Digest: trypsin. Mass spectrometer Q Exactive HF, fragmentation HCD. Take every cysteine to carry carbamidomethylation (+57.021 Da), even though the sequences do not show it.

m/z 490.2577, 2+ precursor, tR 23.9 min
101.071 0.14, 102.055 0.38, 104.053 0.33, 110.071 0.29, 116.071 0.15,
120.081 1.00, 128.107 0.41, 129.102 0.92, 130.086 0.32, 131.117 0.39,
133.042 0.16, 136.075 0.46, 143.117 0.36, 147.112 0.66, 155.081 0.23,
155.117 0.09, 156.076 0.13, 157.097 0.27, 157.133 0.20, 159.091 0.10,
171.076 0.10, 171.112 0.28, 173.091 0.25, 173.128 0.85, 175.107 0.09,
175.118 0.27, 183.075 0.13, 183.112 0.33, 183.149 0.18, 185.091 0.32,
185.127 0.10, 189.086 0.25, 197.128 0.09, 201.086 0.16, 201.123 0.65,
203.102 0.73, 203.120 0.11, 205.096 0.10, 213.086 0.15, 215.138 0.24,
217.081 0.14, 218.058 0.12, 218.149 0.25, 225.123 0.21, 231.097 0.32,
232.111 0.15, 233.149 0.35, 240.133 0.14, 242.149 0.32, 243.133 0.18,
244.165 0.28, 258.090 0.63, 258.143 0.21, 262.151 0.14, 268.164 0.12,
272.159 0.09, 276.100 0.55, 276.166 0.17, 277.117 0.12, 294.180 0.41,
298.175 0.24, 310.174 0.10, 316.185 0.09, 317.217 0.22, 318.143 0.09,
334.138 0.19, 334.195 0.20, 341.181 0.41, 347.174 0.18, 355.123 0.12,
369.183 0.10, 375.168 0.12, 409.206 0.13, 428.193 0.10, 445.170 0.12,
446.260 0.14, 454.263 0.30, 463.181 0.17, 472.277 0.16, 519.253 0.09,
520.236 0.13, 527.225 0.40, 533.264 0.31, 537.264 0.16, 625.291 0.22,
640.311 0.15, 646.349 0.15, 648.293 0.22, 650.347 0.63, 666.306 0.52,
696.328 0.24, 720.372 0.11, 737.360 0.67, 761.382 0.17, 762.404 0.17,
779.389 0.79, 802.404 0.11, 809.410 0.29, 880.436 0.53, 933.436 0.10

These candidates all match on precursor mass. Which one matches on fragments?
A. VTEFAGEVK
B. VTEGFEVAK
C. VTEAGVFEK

Choose B, VTEGFEVAK.

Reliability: high, 99%
Explained peaks:
- 102.055: immonium E
- 120.081: immonium F
- 129.102: y1-H2O
- 130.086: y1-NH3
- 147.112: y1
- 173.128: a2
- 183.112: b2-H2O
- 201.123: b2
- 218.149: y2
- 317.217: y3
- 334.138: int(EGF)
- 446.260: y4
- 463.181: int(EGFE)
- 650.347: y6
- 761.382: y7-H2O
- 779.389: y7
- 880.436: y8